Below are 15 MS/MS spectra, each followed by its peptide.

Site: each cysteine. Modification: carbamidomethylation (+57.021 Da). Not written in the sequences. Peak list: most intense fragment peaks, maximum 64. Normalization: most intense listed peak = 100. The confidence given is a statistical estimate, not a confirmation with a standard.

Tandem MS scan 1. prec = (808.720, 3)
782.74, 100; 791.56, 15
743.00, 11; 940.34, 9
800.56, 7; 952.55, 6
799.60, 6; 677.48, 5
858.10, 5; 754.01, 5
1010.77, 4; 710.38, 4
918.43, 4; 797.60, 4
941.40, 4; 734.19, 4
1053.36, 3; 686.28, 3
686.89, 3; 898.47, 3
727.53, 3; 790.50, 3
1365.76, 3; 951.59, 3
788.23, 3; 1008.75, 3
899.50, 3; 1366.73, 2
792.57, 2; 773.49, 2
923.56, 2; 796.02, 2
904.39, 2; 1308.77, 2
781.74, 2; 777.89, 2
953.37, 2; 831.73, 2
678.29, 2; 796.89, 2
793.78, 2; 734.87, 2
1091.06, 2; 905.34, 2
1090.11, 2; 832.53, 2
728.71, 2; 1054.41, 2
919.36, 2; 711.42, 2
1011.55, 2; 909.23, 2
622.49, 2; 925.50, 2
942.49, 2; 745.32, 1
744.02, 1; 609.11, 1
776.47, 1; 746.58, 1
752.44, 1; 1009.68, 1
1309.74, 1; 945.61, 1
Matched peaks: y6 = 710.38 | y8 = 940.34 | y9 = 1053.36 | y13++ = 754.01 | b7 = 918.43 | b11++ = 686.28 | b12++ = 743.00 | b14++ = 858.10 | y7-H2O = 791.56 | y6 isotope = 711.42 | y7-H2O isotope = 792.57 | b7 isotope = 919.36 | y8 isotope = 941.40 | y9 isotope = 1054.41
Proposed sequence: RIEFEQDPNNQIMVTEDFAK [fairly high]
Formula: C105H162N28O36S; Explained intensity: 24%; Taxon: Magallana gigas

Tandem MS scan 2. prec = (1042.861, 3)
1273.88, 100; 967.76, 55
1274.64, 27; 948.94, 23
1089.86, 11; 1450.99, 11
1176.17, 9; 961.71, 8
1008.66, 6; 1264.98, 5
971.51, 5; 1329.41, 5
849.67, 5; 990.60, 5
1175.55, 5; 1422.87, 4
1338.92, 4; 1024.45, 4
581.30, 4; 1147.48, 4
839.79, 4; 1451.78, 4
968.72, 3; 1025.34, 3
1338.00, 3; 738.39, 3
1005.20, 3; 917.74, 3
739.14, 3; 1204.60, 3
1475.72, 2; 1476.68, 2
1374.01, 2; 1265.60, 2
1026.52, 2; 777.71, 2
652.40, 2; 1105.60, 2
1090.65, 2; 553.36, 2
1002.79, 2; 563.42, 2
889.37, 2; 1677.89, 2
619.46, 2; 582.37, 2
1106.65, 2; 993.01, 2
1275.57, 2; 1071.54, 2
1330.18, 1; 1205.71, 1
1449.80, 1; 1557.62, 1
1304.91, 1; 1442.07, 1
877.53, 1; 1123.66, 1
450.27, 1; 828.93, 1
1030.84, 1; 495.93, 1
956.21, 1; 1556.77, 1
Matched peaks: y9 = 990.60 | y11 = 1204.60 | y12++ = 652.40 | y14 = 1475.72 | y14++ = 738.39 | y16 = 1677.89 | y18++ = 917.74 | y22++ = 1089.86 | y24++ = 1175.55 | y26++ = 1273.88 | y26+++ = 849.67 | y29+++ = 948.94 | y30++ = 1450.99 | y30+++ = 967.76 | b6 = 581.30 | b16 = 1449.80 | y30-H2O+++ or b21++ = 961.71 | b6 isotope = 582.37 | y11 isotope = 1205.71 | y14 isotope = 1476.68
Proposed sequence: LLGPAEPVGDSSGLGVSDGDVVDLEEGSISKK [high]
Formula: C133H220N34O52; Explained intensity: 63%; Taxon: Magallana gigas

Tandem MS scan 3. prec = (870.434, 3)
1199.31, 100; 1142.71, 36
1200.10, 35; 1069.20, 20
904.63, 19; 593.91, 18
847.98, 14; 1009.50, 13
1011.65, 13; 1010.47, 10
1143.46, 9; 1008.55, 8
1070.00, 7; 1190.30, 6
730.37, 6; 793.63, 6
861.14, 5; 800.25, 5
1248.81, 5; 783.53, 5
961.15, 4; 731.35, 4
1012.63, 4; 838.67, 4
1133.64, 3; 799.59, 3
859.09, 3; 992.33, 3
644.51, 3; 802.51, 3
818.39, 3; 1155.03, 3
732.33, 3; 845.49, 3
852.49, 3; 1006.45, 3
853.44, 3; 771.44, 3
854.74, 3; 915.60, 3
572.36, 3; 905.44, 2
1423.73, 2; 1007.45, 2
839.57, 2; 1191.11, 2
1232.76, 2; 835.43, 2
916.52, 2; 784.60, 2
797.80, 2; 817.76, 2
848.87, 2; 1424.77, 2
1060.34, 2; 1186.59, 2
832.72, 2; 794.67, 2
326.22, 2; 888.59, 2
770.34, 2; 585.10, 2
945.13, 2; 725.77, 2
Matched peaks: y9 = 992.33 | y11 = 1186.59 | y11++ = 593.91 | y12++ = 644.51 | y14++ = 783.53 | y15++ = 847.98 | y16++ = 904.63 | y17++ = 961.15 | y18++ = 1011.65 | y19++ = 1069.20 | y20++ = 1142.71 | y21++ = 1199.31 | y22++ = 1248.81 | b3 = 326.22 | b7 = 802.51 | b8 = 915.60 | b12 = 1423.73 | y7-H2O = 730.37 | b12 isotope = 1424.77
Proposed sequence: IVLFDTLIEDYTPPDEGDKTEAK [high]
Formula: C117H181N25O42; Explained intensity: 57%

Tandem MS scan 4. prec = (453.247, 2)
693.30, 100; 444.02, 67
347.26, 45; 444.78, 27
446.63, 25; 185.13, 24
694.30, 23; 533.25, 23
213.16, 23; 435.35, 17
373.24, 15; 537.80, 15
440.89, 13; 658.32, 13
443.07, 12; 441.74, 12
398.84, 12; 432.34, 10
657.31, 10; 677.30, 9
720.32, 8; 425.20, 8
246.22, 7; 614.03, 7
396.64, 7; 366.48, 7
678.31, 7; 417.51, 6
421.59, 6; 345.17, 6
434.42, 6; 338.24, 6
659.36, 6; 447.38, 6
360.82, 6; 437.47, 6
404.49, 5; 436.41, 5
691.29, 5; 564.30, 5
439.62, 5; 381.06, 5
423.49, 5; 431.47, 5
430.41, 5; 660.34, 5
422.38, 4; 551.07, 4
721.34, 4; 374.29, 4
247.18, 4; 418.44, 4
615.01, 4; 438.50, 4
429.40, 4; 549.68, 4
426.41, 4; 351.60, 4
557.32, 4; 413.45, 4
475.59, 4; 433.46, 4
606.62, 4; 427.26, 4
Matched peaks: y4 = 432.34 | y5 = 533.25 | y6 = 693.30 | y6++ = 347.26 | b2 = 213.16 | b3 = 373.24 | a2 = 185.13 | precursor-H2O++ = 444.02 | b3 isotope = 374.29 | y4 isotope = 433.46 | y6 isotope = 694.30
Proposed sequence: LVCTSAVR [high]
Formula: C37H68N12O12S; Explained intensity: 47%

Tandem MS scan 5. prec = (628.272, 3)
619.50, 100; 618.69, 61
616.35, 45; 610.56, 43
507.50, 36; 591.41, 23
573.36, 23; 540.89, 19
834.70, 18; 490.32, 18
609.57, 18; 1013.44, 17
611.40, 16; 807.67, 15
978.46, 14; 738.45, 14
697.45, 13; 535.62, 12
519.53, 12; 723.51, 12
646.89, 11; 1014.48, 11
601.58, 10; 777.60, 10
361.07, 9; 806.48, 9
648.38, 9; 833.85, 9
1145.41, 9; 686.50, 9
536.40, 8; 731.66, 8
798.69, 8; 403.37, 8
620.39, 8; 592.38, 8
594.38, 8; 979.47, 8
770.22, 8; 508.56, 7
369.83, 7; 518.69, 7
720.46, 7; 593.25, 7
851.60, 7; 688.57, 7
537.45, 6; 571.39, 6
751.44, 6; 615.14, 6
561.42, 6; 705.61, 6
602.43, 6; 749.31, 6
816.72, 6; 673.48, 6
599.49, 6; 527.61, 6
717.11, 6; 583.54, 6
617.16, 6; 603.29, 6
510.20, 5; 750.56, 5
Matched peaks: y3 = 403.37 | y4 = 490.32 | y5 = 591.41 | y6 = 738.45 | y6++ = 369.83 | b9 = 1145.41 | b10++ = 646.89 | b11++ = 697.45 | y6-H2O = 720.46 | b9++ or y5-H2O = 573.36 | y5 isotope = 592.38
Proposed sequence: YSYKDDDEEFTSVER [fairly high]
Formula: C81H115N19O33; Explained intensity: 17%

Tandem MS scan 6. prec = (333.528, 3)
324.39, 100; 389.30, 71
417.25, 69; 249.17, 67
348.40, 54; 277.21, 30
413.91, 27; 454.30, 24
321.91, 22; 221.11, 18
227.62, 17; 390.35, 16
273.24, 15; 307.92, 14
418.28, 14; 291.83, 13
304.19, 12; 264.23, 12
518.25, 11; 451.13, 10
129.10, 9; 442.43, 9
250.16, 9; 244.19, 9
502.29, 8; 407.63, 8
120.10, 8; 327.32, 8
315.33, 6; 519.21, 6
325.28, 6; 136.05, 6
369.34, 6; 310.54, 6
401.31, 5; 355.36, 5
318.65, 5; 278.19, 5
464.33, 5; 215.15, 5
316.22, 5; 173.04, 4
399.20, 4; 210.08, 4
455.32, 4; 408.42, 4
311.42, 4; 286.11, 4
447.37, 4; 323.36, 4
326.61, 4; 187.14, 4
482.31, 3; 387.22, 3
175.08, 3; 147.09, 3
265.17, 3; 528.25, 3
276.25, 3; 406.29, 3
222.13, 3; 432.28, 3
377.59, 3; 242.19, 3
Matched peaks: y1 = 147.09 | y2 = 244.19 | y4 = 454.30 | y4++ = 227.62 | y5++ = 291.83 | y6++ = 348.40 | y7++ = 413.91 | y8++ = 442.43 | b2 = 173.04 | b3 = 304.19 | b4 = 417.25 | b5++ = 273.24 | b6++ = 321.91 | y1-H2O = 129.10 | b5-H2O++ = 264.23 | b4 isotope = 418.28 | y4 isotope = 455.32
Proposed sequence: DGMIKPLPK [high]
Formula: C45H79N11O12S; Explained intensity: 38%

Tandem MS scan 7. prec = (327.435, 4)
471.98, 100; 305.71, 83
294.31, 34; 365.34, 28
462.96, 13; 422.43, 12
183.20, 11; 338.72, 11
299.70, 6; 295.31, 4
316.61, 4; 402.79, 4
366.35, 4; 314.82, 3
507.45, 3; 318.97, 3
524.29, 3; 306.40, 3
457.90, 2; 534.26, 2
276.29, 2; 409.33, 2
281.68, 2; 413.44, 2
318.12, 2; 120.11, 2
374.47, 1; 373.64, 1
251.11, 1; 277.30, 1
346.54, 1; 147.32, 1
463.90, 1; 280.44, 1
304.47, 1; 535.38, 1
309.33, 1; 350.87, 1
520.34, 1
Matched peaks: y2 = 294.31 | y3 = 365.34 | y3++ = 183.20 | y6++ = 318.97 | b4 = 534.26 | b7++ = 422.43 | b8++ = 471.98 | b8-H2O++ = 462.96 | y3 isotope = 366.35
Proposed sequence: YLKEHATVAFK [high]
Formula: C62H95N15O16; Explained intensity: 58%

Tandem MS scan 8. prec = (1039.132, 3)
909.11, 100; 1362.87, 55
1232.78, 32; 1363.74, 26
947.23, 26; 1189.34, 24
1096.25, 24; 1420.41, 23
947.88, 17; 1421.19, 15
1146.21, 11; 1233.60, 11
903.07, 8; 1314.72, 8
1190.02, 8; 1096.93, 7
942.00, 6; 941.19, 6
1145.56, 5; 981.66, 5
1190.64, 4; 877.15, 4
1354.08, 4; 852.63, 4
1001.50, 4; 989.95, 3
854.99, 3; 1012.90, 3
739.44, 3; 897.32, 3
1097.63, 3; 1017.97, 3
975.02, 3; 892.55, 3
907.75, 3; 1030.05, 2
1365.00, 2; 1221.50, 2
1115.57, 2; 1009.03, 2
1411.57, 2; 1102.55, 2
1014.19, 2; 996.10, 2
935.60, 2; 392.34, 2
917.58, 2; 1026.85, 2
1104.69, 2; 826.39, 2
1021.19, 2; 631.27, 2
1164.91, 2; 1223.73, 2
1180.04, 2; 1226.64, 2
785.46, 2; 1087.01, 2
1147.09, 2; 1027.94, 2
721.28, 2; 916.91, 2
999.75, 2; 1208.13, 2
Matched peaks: y9 = 1102.55 | y14++ = 852.63 | y16++ = 981.66 | y18++ = 1096.25 | y19++ = 1145.56 | y20++ = 1189.34 | y21++ = 1232.78 | y23++ = 1362.87 | y23+++ = 909.11 | y24++ = 1420.41 | y24+++ = 947.23 | b3 = 392.34 | b6 = 739.44 | b7 = 826.39 | b19++ = 1115.57 | y23-H2O+++ or y23-NH3+++ = 903.07
Proposed sequence: LYDPYSSVNDEEEVEEDSEVQKQQQK [fairly high]
Formula: C131H199N33O55; Explained intensity: 61%

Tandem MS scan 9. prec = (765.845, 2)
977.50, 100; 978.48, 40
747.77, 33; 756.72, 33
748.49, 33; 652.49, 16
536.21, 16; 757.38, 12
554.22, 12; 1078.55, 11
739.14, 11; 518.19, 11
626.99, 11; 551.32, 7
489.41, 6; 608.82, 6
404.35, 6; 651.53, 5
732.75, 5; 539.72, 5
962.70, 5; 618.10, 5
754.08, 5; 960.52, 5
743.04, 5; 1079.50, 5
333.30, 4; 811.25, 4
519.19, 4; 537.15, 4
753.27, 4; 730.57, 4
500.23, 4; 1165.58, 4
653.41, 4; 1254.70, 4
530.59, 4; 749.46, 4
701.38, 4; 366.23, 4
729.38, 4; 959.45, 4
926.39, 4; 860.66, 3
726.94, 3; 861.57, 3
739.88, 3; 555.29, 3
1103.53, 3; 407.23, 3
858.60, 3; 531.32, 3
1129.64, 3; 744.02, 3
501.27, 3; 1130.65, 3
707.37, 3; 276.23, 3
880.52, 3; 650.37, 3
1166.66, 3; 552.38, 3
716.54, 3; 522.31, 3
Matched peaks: y2 = 276.23 | y3 = 333.30 | y4 = 404.35 | y5 = 551.32 | y6 = 652.49 | y8 = 880.52 | y9 = 977.50 | y10 = 1078.55 | y11 = 1165.58 | y12++ = 626.99 | b3 = 366.23 | b5 = 554.22 | y9-H2O = 959.45 | y9-NH3 = 960.52 | b5-H2O = 536.21 | precursor-H2O++ = 756.72 | b5-H2O isotope = 537.15 | y5 isotope = 552.38 | b5 isotope = 555.29 | y6 isotope = 653.41 | y9 isotope = 978.48 | y10 isotope = 1079.50 | y11 isotope = 1166.66
Proposed sequence: YDSSTPNNTFAGTR [high]
Formula: C64H95N19O25; Explained intensity: 56%

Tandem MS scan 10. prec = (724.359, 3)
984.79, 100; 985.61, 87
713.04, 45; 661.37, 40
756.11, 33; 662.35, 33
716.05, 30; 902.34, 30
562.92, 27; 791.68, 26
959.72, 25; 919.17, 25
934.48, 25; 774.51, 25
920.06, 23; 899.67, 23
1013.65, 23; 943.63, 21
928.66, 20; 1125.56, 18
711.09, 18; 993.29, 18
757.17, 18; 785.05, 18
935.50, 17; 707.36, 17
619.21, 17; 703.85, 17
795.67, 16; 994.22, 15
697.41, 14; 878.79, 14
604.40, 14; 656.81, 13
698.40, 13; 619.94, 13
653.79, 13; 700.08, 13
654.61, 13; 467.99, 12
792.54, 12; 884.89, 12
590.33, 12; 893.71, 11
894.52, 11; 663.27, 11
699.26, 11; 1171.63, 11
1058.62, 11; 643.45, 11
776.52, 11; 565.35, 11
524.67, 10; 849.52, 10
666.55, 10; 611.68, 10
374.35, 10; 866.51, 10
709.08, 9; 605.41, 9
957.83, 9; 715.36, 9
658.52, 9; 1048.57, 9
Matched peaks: y4 = 374.35 | y6 = 604.40 | y7 = 661.37 | y8 = 774.51 | y9 = 934.48 | y9++ = 467.99 | y14++ = 791.68 | y16++ = 893.71 | y17++ = 957.83 | y18++ = 993.29 | b6 = 590.33 | b10++ = 562.92 | b13++ = 756.11 | b16++ = 899.67 | b18++ = 984.79 | y9 isotope = 935.50
Proposed sequence: SVAQGFCFNILCLGETGIGK [high]
Formula: C95H151N25O29S2; Explained intensity: 33%

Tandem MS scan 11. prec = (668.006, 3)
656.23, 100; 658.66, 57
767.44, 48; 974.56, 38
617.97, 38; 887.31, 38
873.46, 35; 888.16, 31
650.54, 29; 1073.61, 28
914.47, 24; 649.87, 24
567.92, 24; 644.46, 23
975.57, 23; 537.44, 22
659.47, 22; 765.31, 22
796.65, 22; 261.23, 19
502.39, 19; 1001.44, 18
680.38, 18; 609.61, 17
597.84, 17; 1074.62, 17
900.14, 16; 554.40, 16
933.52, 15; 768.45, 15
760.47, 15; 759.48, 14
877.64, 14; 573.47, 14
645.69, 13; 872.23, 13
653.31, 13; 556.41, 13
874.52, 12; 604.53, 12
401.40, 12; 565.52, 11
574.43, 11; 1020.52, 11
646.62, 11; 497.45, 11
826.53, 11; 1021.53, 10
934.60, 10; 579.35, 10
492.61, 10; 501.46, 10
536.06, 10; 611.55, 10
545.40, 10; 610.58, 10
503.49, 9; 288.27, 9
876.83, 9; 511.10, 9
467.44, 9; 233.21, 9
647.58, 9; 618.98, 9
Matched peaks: y4++ = 233.21 | y5 = 579.35 | y6 = 680.38 | y7 = 767.44 | y8 = 914.47 | y9 = 1001.44 | y11++ = 565.52 | y13++ = 650.54 | b8 = 873.46 | b16++ = 826.53 | b17++ = 900.14 | b10++ or y9++ = 501.46 | y11-H2O++ or b5-H2O = 556.41 | b7 or b15-H2O++ = 760.47 | y7 isotope = 768.45 | b8 isotope = 874.52
Proposed sequence: LKNFAEGIGASFSTNNFGK [high]
Formula: C90H136N24O28; Explained intensity: 24%

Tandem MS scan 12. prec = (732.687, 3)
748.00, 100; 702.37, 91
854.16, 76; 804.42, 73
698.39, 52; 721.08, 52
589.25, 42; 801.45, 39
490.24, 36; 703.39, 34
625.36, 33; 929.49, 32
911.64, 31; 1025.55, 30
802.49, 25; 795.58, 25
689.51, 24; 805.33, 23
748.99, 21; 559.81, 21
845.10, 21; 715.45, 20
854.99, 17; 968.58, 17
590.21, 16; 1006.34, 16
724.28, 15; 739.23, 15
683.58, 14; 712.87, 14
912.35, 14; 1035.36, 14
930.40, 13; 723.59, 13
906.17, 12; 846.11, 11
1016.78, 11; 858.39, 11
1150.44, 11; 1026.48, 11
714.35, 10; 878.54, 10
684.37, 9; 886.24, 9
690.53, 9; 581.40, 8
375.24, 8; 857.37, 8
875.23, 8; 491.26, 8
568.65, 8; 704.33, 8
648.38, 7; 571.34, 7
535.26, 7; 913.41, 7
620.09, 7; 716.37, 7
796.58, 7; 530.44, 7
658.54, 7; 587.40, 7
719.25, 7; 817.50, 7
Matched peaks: y3 = 375.24 | y4 = 490.24 | y5 = 589.25 | y6 = 702.37 | y7 = 801.45 | y8 = 929.49 | y10++ = 581.40 | b9 = 1035.36 | b10++ = 568.65 | b12++ = 698.39 | b13++ = 748.00 | b14++ = 804.42 | b15++ = 854.16 | b16++ = 911.64 | b18++ = 1025.55 | y5-H2O = 571.34 | b10-H2O++ = 559.81 | b11-H2O++ = 625.36 | b12-H2O++ = 689.51 | b14-H2O++ = 795.58 | b15-H2O++ = 845.10 | y4 isotope = 491.26 | y5 isotope = 590.21 | y6 isotope = 703.39 | y7 isotope = 802.49 | y8 isotope = 930.40
Proposed sequence: DANYKENAETMQVLVDDLK [high]
Formula: C93H150N24O35S; Explained intensity: 65%

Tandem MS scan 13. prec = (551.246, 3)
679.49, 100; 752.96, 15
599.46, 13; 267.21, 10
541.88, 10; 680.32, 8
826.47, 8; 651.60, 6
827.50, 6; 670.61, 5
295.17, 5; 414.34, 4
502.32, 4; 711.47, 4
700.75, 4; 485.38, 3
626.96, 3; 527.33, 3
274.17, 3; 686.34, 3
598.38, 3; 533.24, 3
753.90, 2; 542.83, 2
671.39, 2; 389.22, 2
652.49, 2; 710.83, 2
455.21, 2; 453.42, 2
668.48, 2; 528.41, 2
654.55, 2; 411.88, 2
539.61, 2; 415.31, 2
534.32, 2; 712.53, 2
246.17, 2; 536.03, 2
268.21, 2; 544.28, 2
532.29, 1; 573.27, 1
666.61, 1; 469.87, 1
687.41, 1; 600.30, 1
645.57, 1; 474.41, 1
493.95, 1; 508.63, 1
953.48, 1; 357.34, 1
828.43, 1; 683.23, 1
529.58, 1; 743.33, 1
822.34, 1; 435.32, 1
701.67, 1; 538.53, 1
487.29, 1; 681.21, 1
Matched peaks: y8++ = 485.38 | y9++ = 541.88 | y10++ = 599.46 | y11++ = 679.49 | y12++ = 752.96 | b2 = 295.17 | b3 = 455.21 | a2 = 267.21
Proposed sequence: FFCDLFGEDSMKR [high]
Formula: C73H106N18O22S2; Explained intensity: 55%

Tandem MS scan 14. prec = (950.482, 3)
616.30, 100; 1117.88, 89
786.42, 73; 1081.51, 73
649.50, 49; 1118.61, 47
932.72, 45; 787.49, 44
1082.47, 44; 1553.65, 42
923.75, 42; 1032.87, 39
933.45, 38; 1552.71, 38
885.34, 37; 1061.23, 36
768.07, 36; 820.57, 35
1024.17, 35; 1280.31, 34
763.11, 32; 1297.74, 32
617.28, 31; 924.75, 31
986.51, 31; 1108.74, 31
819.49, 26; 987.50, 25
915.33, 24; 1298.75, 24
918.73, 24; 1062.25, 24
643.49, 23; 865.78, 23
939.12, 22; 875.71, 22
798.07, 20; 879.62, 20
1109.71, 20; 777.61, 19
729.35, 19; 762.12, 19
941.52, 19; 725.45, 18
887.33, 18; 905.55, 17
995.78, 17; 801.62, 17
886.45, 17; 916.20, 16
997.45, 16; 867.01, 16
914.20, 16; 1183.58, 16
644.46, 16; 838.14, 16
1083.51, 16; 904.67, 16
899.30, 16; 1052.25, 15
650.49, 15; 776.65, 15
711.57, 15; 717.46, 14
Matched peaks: y5 = 616.30 | y6 = 729.35 | y7 = 786.42 | y9 = 986.51 | y12 = 1297.74 | y12++ = 649.50 | y15++ = 798.07 | b13 = 1552.71 | b16++ = 932.72 | b18++ = 1032.87 | b19++ = 1061.23 | b20++ = 1117.88 | y11-NH3 = 1183.58 | b19-H2O++ = 1052.25 | b20-H2O++ = 1108.74 | y5 isotope = 617.28 | y7 isotope = 787.49 | y9 isotope = 987.50 | y12 isotope = 1298.75 | b13 isotope = 1553.65
Proposed sequence: NIEYFSEKEDPSIPTISLGIPNTER [fairly high]
Formula: C126H197N31O44; Explained intensity: 43%

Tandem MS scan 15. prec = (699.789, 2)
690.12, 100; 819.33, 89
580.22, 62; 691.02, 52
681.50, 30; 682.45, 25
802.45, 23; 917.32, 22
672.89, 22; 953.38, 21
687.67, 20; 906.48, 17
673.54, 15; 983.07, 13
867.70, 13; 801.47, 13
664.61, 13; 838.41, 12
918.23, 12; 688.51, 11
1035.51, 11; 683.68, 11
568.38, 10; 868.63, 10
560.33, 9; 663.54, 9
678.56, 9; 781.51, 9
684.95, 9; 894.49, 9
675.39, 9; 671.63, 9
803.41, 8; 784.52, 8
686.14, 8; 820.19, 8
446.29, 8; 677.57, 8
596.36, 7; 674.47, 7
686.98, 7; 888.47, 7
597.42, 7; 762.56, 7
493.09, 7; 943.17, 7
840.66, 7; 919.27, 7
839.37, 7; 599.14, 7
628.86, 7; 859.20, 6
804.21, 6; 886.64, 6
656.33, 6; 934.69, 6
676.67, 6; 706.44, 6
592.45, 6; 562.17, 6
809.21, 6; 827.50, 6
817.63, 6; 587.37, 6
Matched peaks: y4 = 493.09 | y5 = 580.22 | y8 = 953.38 | b4 = 446.29 | b6 = 706.44 | b7 = 819.33 | b8 = 906.48 | b9 = 1035.51 | y5-H2O = 562.17 | b7-H2O = 801.47 | b7-NH3 = 802.45 | b8-H2O = 888.47 | b7-NH3 isotope = 803.41 | b7 isotope = 820.19
Proposed sequence: MISNPYLSEDDD [fairly high]
Formula: C58H87N13O25S; Explained intensity: 31%

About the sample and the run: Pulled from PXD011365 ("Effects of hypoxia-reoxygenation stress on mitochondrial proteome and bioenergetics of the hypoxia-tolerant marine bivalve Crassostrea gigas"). Sample species: Magallana gigas. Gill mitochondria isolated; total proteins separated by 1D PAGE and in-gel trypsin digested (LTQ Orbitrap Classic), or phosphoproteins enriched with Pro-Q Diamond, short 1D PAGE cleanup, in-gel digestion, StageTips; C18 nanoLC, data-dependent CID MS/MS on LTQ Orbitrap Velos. Proteolysis: trypsin. Low-resolution MS/MS; allow 0.5 m/z on fragment masses.